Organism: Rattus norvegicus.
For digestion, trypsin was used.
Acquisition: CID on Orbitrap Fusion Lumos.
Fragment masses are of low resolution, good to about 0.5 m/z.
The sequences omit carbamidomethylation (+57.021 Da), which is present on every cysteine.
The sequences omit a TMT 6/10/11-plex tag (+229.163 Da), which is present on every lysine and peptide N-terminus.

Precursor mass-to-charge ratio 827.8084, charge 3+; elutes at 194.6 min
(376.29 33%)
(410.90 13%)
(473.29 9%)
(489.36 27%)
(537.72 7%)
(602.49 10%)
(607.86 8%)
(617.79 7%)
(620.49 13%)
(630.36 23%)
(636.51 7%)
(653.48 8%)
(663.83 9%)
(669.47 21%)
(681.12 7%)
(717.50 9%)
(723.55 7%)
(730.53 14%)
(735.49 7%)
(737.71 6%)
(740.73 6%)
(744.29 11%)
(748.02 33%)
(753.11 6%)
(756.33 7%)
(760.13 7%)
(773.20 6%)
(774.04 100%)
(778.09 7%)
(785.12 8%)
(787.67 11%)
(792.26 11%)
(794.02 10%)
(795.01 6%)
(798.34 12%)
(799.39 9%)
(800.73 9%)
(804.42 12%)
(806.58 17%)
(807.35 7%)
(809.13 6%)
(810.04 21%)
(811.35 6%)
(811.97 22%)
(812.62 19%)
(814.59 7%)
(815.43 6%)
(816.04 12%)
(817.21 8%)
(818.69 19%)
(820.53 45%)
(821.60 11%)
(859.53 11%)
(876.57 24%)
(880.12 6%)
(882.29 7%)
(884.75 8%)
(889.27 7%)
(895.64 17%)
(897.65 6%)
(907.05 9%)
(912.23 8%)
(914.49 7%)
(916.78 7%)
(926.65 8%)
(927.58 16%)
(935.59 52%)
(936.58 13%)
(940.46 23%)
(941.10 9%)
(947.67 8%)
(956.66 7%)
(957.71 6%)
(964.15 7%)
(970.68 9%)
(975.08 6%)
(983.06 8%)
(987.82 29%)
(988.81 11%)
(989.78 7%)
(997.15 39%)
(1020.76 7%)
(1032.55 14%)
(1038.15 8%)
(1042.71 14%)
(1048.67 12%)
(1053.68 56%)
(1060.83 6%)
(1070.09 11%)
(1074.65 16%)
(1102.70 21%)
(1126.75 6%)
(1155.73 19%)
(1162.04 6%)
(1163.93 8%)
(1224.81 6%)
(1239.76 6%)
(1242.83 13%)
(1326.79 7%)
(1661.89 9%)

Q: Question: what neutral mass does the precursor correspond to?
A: The neutral mass is 2480.403 Da, from (m/z − 1.00728) × 3.

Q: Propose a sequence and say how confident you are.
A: IVLNPEFLSHDQEQLIK 99%

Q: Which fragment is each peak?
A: 376.29 (y1), 489.36 (y2), 602.49 (y3), 620.49 (y8²⁺), 663.83 (y9²⁺), 669.47 (b4), 730.53 (y4), 748.02 (b11²⁺), 794.02 (y11²⁺), 811.97 (b12²⁺), 859.53 (y5), 876.57 (b13²⁺), 895.64 (b6), 907.05 (y13²⁺), 940.46 (b14²⁺), 964.15 (y14²⁺), 970.68 (y6-NH3), 997.15 (b15²⁺), 1020.76 (y15²⁺), 1042.71 (b7), 1053.68 (b16²⁺), 1070.09 (y16²⁺), 1102.70 (y7), 1155.73 (b8), 1224.81 (b9-H2O), 1239.76 (y8), 1242.83 (b9), 1326.79 (y9)

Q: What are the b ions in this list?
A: b4, b6, b7, b8, b9, b11, b12, b13, b14, b15 and b16.

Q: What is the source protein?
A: medium-chain acyl-CoA ligase (Acsm1, A0A0G2K125), residues 595 to 611.